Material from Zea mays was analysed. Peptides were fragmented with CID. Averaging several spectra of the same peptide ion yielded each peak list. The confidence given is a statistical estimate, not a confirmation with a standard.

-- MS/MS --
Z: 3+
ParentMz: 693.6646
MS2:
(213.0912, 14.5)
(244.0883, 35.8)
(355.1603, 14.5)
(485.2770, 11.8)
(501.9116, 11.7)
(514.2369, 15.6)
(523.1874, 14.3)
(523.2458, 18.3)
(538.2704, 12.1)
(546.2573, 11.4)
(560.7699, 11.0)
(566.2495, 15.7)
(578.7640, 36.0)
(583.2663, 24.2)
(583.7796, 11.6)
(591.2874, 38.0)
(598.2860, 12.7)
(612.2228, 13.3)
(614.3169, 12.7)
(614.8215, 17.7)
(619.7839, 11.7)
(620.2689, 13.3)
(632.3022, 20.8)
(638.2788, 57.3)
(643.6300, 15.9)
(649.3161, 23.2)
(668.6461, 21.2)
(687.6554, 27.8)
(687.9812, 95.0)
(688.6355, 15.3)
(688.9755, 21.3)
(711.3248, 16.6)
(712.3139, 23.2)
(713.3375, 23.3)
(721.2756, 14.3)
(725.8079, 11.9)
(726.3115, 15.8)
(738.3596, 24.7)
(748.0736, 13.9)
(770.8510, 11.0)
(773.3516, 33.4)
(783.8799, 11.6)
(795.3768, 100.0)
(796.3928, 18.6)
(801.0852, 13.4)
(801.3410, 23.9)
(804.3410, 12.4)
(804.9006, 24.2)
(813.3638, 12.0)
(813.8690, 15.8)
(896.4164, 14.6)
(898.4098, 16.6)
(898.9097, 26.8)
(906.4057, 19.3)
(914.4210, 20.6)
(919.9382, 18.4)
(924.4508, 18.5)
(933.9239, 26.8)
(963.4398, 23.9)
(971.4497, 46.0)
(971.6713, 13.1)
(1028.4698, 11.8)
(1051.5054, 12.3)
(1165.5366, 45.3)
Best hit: HSGLQDYLNQQGFHVAAHG (firm)
PTMs: none | Formula: C91H131N29O28 | Calculated monoisotopic mass: 2077.9718 Da | Cleavages seen: 14 of 18 | Stretches of unproven order: S2-Q5, H18-G19
Assignments: [(213.0912, "y2"), (244.0883, "internal QD"), (355.1603, "y4"), (523.2458, "b5"), (578.7640, "b10²⁺"), (583.2663, "y11²⁺"), (591.2874, "y6"), (620.2689, "b6-H2O"), (638.2788, "b6"), (687.6554, "precursor-H2O³⁺"), (687.9812, "precursor-NH3³⁺"), (738.3596, "y7"), (773.3516, "a7"), (795.3768, "y8"), (796.3928, "y8+i"), (801.3410, "b7"), (804.3410, "b14-H2O²⁺"), (813.3638, "b14²⁺"), (813.8690, "b14²⁺+i"), (896.4164, "b8-H2O"), (898.4098, "b16²⁺"), (898.9097, "b16²⁺+i"), (906.4057, "y9-NH3"), (914.4210, "b8"), (933.9239, "b17²⁺"), (971.4497, "y18²⁺"), (1028.4698, "b9"), (1051.5054, "y10"), (1165.5366, "y11")]